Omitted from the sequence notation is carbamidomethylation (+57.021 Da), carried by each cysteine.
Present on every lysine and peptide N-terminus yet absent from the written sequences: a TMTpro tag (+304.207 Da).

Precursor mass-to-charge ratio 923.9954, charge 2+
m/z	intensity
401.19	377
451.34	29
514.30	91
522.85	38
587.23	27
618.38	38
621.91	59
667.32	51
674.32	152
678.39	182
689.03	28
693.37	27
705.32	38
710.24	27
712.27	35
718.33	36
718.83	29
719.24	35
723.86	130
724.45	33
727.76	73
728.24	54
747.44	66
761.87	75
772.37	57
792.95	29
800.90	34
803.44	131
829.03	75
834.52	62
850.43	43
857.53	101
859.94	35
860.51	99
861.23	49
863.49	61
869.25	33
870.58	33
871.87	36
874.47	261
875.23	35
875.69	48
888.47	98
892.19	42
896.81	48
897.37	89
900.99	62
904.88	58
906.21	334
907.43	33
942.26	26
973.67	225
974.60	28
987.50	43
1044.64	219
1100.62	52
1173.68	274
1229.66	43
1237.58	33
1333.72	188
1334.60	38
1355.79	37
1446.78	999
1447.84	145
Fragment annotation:
401.19 y4
514.30 y5 +L
674.32 y6 +C
803.44 y7 +E
874.47 y8 +A
987.50 y9 +L
1100.62 y10 +L
1229.66 y11 +E
618.38 b3 +DVV
747.44 b4 +E
860.51 b5 +L
973.67 b6 +L
1044.64 b7 +A
1173.68 b8 +E
1333.72 b9 +C
1446.78 b10 +L
974.60 b6 isotope
1334.60 b9 isotope
1447.84 b10 isotope
Interpretation: DVVELLAECLPLGD, 0.99
Molecular formula: C75[13C]7H136N16[15N]2O27S; Precursor error: +2.4 ppm; Protein match: Dienelactone hydrolase family protein (KY5_2199c, A0A291Q6V8); Location: 231-244; Protein's organism: Streptomyces formicae; Precursor neutral mass: 1845.976 Da; Order not fixed by the main ion series: D1-V3, P11-D14

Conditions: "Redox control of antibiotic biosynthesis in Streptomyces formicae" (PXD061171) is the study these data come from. The biological material was derived from Streptomyces formicae. Experimental condition: material: whole-cell biomass; medium: SFM agar; time: 5 days growth. The protease used was trypsin. Acquisition: CID on Orbitrap Eclipse. Fragments were measured at unit resolution, so match them within 0.5 m/z.